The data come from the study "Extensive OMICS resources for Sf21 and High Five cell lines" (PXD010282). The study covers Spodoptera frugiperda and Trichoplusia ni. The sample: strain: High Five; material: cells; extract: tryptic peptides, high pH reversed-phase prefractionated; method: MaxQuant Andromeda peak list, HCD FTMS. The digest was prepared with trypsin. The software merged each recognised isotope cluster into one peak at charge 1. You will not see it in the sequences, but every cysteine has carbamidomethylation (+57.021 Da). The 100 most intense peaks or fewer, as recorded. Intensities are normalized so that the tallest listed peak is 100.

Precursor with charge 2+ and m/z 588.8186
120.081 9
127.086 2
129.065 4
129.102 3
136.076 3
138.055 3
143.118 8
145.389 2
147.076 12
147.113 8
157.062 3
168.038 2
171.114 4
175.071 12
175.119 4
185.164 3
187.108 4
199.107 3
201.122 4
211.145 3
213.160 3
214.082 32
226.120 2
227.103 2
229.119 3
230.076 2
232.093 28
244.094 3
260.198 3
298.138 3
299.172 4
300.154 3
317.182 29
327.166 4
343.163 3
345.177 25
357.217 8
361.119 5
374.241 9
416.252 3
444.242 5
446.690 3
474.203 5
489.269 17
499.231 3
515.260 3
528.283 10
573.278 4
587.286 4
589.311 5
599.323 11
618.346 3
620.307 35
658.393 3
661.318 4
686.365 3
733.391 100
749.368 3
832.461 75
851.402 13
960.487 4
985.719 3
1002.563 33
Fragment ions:
y6	733.391
y7	832.461
y5	620.307
y9	1002.563
b3-H2O	214.082
a4	317.182
b3	232.093
b4	345.177
y4	489.269
a2	147.076
b2	175.071
y3	374.241
internal GL-CO	143.118
y1	147.113
y3-NH3	357.217
internal LMDN	474.203
b5	444.242
internal MDN	361.119
b4-H2O	327.166
internal GL	171.114
internal DNI	343.163
a5	416.252
y1-H2O	129.102
internal LV-CO	185.164
internal LV	213.160
y2	260.198
b2-H2O	157.062
internal DN	230.076
Best match: SSGLVLMDNIK
Confidence in the match: confident, 99%
Modifications: none
Formula: C50H89N13O17S
Precursor mass error: +0.5 ppm
Matched intensity: 77%
Bond coverage: 9 of 10
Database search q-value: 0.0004
Peptide ends: one end was not made by the enzyme